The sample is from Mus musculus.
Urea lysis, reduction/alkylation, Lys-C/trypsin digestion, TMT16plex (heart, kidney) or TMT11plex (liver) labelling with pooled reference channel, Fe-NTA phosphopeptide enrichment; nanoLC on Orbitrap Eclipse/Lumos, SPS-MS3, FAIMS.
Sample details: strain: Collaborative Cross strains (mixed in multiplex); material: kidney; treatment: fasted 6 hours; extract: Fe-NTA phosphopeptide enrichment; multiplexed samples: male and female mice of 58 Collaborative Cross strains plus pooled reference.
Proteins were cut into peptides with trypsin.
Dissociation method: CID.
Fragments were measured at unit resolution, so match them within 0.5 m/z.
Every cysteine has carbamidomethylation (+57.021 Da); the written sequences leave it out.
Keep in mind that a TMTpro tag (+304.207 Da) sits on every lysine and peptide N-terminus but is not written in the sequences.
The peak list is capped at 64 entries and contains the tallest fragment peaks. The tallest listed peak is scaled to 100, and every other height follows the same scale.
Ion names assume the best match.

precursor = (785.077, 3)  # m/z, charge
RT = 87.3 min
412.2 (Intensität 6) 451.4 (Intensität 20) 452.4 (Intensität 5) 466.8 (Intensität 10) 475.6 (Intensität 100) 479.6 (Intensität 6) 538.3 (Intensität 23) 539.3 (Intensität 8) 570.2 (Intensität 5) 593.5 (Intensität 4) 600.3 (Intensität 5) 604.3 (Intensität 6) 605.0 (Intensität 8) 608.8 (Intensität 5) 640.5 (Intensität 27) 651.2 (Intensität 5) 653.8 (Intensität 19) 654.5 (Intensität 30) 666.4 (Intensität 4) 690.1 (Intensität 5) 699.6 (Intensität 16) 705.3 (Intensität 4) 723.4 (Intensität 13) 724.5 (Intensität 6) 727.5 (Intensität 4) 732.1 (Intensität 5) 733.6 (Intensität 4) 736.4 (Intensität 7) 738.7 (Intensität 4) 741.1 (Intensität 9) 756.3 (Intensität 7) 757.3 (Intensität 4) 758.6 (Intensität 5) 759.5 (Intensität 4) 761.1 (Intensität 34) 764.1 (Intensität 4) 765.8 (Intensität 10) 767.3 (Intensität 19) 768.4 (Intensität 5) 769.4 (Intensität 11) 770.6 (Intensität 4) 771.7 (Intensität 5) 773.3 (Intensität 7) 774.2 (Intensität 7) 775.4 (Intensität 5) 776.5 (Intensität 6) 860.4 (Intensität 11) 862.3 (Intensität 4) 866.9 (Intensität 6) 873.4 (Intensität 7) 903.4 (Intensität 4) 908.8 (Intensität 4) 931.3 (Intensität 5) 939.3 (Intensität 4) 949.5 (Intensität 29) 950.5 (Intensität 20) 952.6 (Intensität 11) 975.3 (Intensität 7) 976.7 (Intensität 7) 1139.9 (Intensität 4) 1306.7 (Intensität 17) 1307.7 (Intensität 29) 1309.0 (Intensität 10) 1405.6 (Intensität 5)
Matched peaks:
451.4: y1
452.4: y1 13C
475.6: y6++
538.3: y2
539.3: y2 13C
604.3: b8-H3PO4++
653.8: b9-H3PO4++ or b8++
666.4: y3
690.1: y9++
723.4: y4
724.5: y4 13C
741.1: y11-H3PO4++
767.3: b11-H3PO4++
949.5: y6
950.5: y6 13C
1306.7: b9-H3PO4
Rank 1: IDELSLYS[+79.9663]VPEGQSK
Reliability: good, 95%
Modified residues: phosphorylation on S8
Matched intensity: 44%
Bonds covered: 6 of 14
Protein: MICOS complex subunit Mic26 (Apoo, Q9DCZ4)
Taxon: Mus musculus
Precursor neutral mass: 2352.209 Da